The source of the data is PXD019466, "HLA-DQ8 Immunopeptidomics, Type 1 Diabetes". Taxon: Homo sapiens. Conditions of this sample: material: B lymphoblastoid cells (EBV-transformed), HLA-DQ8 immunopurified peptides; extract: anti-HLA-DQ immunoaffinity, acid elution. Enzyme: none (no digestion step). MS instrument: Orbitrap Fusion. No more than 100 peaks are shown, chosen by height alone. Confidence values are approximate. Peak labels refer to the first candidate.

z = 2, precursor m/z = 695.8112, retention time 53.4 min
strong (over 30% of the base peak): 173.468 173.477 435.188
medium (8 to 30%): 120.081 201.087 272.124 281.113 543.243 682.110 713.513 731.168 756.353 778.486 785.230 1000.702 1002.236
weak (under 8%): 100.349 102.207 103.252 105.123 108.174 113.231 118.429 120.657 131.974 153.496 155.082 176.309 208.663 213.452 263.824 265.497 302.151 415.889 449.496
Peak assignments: 281.113 y2 +FD; 435.188 y4 +PG; 201.087 b2 +AE; 272.124 b3 +A; 543.243 b6 +EAA; 756.353 b9 +AAA; 302.151 PGF internal; 120.081 F immonium
Leading candidate: AEAEAAAAAAEPGFD (fairly high, 90%)
Mods: none
Elemental formula: C59H87N15O24
Theoretical neutral mass: 1389.6048 Da
Precursor error: +2.2 ppm
Share of listed intensity explained: 41%
Bond coverage: 6 of 14
Measured neutral mass: 1389.608 Da